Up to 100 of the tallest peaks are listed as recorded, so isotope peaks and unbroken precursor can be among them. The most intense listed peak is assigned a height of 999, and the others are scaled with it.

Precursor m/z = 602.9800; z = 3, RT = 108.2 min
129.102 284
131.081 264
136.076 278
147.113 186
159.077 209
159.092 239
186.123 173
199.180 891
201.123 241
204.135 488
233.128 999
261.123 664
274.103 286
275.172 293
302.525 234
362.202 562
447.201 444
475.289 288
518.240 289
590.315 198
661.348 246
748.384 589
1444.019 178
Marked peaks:
233.128: internal-PY-CO
199.180: a2
261.123: internal-PY
748.384: y8
362.202: y4
204.135: y2
447.201: internal-PYW
275.172: y3
518.240: internal-PYWA
475.289: y5
274.103: internal-ASD
129.102: y1-H2O
136.076: imm(Y)
131.081: internal-AS-CO
661.348: y7
201.123: internal-IS
159.092: imm(W)
159.077: internal-AS
590.315: y6
147.113: y1
186.123: y2-H2O
Likeliest peptide: LLPYWASDISADLSAGK
Confidence: secure
Runners-up: none found
Modified residues: none; Elemental formula: C83H127N19O26; Calculated mass: 1805.9200 Da; Precursor mass error: -1.0 ppm; Backbone bonds with an ion: 8 of 16; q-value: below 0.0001; Neutral mass: 1805.918 Da; Order not fixed by the main ion series: L1-I9

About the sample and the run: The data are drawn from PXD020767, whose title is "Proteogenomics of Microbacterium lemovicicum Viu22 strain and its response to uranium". The material is from Microbacterium sp. LEw-1055. Sample conditions: strain: Viu22. Digested with trypsin. Instrument used: Q Exactive HF.